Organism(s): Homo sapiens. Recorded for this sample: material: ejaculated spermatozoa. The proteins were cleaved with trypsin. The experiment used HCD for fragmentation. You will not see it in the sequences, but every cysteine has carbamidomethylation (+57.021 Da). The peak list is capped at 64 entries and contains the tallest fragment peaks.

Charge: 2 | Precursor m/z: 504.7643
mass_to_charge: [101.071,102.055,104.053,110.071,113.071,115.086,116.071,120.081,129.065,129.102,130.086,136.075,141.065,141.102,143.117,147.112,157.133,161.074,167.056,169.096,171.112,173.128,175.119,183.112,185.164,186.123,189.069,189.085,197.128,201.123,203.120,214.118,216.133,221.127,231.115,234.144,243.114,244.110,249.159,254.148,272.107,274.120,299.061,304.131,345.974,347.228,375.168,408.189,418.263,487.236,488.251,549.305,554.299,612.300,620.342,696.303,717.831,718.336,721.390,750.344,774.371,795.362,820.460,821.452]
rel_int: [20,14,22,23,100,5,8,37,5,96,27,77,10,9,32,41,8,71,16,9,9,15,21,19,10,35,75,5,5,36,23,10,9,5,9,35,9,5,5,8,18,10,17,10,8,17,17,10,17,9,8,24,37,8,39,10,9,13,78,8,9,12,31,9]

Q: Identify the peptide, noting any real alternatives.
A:
1. GMVTAMALSK: very high

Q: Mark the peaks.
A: y1 = 147.112, y2 = 234.144, y3 = 347.228, y4 = 418.263, y5 = 549.305, y6 = 620.342, y7 = 721.390, y8 = 820.460, b2 = 189.069, y1-H2O = 129.102, y1-NH3 = 130.086, y2-H2O = 216.133, a2 = 161.074, int. AMA = 274.120, int. TAM = 304.131, int. TAMA = 375.168, immonium M = 104.053

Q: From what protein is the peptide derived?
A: Axonemal dynein light chain domain-containing protein 1 (AXDND1, Q5T1B0), residues 768 to 777.

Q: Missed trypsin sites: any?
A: Missed cleavages: none.

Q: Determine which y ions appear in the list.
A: y1, y2, y3, y4, y5, y6, y7 and y8.

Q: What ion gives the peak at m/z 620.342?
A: m/z 620.342 is due to y6, that is, the last 6 residues (AMALSK), charge 1+.